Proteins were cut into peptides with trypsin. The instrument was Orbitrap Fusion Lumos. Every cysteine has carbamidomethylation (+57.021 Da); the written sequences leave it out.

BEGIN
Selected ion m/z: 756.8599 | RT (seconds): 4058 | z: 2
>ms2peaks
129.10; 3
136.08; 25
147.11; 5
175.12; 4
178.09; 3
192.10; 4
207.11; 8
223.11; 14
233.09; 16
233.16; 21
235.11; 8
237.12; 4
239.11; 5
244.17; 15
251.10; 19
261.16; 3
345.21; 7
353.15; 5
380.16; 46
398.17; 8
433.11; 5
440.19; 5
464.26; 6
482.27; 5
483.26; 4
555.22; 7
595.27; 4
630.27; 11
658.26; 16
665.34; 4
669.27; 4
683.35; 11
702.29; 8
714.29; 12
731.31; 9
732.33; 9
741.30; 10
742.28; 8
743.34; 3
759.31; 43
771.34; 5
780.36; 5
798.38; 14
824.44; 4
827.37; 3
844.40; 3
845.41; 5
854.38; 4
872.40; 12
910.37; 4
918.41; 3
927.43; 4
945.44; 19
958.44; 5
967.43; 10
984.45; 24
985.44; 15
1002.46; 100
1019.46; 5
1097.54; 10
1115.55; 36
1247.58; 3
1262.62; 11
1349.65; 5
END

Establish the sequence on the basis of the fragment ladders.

Precursor (2+) at m/z 756.8599: neutral mass 1511.705 Da.

The y ions, taken from the C-terminus, build up from water plus a proton (19.018):
y1 147.11: +128.09 = K
y2 244.17: +97.06 = P
y3 345.21: +101.04 = T
y4 482.27: +137.06 = H
y6 683.35: +201.08 = a gap that may be N + S (this step gives no order)
y7 798.38: +115.03 = D
y8 945.44: +147.06 = F
y9 1002.46: +57.02 = G
y10 1115.55: +113.09 = L/I
y11 1262.62: +147.07 = F
y12 1349.65: +87.03 = S
MH+ minus the last y ion: 163.06 = Y

b-ion ladder, read starting at the N-terminus, from a single proton (1.007):
b2 251.10: +250.09 = a gap that may be S + Y (this step gives no order)
b3 398.17: +147.07 = F

Together the steps give YSFLGFD(201.08 Da)HTPK, with each open stretch written as its mass. Leu and Ile weigh the same, so both are written L.

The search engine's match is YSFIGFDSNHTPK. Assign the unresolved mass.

201.08 Da is SN, whose residues add up to 201.075.
Calculated mass 1511.704 Da; observed 1511.705 Da.

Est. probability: 99%
Interpreted peaks: 129.10 = y_1-H2O+ | 136.08 = imm. Y | 147.11 = y_1+ | 207.11 = int. SF-CO | 223.11 = a_2+ | 233.09 = b_2-H2O+ | 233.16 = int. FI-CO | 235.11 = int. SF | 239.11 = int. HT | 244.17 = y_2+ | 251.10 = b_2+ | 261.16 = int. FI | 345.21 = y_3+ | 380.16 = b_3-H2O+ | 398.17 = b_3+ | 440.19 = int. SNHT | 464.26 = y_4-H2O+ | 482.27 = y_4+ | 665.34 = y_6-H2O+ | 683.35 = y_6+ | 780.36 = y_7-H2O+ | 798.38 = y_7+ | 927.43 = y_8-H2O+ | 945.44 = y_8+ | 984.45 = y_9-H2O+ | 985.44 = y_9-NH3+ | 1002.46 = y_9+ | 1097.54 = y_10-H2O+ | 1115.55 = y_10+ | 1262.62 = y_11+ | 1349.65 = y_12+